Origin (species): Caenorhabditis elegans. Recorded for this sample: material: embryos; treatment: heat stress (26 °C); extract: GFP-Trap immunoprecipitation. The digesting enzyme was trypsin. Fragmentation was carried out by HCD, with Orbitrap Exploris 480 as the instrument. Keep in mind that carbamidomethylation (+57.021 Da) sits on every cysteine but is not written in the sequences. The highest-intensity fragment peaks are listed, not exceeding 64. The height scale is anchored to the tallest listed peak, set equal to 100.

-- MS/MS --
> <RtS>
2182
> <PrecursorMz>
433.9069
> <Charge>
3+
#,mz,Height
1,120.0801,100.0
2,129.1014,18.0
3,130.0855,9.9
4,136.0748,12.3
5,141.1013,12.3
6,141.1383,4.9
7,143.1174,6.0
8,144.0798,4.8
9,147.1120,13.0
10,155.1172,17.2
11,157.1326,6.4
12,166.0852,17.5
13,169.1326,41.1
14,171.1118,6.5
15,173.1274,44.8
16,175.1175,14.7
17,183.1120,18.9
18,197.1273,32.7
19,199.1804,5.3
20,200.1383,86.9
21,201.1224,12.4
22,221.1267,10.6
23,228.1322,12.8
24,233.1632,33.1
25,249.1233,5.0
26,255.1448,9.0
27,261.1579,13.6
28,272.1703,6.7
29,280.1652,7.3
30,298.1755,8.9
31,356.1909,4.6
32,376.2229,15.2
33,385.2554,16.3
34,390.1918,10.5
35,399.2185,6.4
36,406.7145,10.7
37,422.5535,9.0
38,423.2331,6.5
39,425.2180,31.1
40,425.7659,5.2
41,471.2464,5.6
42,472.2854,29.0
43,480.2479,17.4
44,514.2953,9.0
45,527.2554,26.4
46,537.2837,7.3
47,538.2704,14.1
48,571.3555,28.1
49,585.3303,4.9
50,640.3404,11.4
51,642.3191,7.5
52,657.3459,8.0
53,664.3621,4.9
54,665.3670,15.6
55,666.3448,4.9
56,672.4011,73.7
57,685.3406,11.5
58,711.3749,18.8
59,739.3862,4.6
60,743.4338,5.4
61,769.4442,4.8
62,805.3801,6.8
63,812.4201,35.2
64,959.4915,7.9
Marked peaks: imm(F) at 120.08, y1-H2O at 129.10, y1-NH3 at 130.09, y1 at 147.11, a2 at 200.14, b2 at 228.13, y6²⁺ at 356.19, y3 at 390.19, y7²⁺ at 406.71, internal TAIH at 423.23, y8-H2O²⁺ at 471.25, y8²⁺ at 480.25, y4 at 527.26, y5 at 640.34, y6 at 711.37, y7 at 812.42, y8 at 959.49
ID: NILFTAIHNEK (high, 99%)
Molecular formula: C59H94N16O17; Monoisotopic mass: 1298.6983 Da; Mass error: +0.4 ppm; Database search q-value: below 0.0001; Source protein: F-box associated domain-containing protein (CELE_T05F1.2, Q9XUR4); Location: 555-565; Observed mass: 1298.699 Da; Order not shown by the fragments: N1-I2, N9-E10